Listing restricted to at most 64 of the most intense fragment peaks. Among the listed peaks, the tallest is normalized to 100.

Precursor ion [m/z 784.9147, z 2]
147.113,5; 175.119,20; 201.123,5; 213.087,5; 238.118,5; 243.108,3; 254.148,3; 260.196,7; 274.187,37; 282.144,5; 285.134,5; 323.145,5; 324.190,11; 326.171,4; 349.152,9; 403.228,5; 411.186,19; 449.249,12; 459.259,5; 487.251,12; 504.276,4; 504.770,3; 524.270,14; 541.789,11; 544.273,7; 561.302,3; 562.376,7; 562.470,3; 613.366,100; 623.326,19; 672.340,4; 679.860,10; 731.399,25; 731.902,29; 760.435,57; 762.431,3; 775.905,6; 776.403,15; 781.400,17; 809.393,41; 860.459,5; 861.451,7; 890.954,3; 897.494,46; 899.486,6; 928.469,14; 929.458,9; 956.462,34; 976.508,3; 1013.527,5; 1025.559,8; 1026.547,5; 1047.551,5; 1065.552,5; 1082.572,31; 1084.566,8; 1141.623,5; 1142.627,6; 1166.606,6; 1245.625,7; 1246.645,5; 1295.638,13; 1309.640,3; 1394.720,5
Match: [-17.0265]-QVLYGQHFPIEVR [0.99]
Modifications: cyclisation to pyroglutamate on the N-terminus | Elemental formula: C74H109N19O19 | Mass error: +0.1 ppm | Source protein: Signal transducer and activator of transcription 5A (STAT5A, P42229) | Location: 19-31 | Species: Homo sapiens | Neutral mass: 1567.815 Da
Identified fragments: 175.119 is y1; 274.187 is y2; 285.134 is int. HF; 323.145 is int. GQH; 324.190 is b3; 349.152 is int. YGQ; 403.228 is y3; 449.249 is y7++; 459.259 is a4; 487.251 is b4; 504.276 is y8-H2O++; 504.770 is y8-NH3++; 541.789 is y9++; 544.273 is b5; 613.366 is y5; 623.326 is y10++; 672.340 is b6; 679.860 is y11++; 760.435 is y6; 775.905 is p-H2O++; 776.403 is p-NH3++; 781.400 is a7; 809.393 is b7; 897.494 is y7; 928.469 is a8; 956.462 is b8; 1025.559 is y8; 1065.552 is y9-NH3; 1082.572 is y9; 1166.606 is b10; 1245.625 is y10; 1295.638 is b11; 1394.720 is b12

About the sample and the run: The sample is from Homo sapiens. Conditions of this sample: strain: NB4; material: cells; medium: RPMI-1640; method: label-free nanoLC-MS/MS, Q Exactive, Top10 HCD. Frag. method: HCD.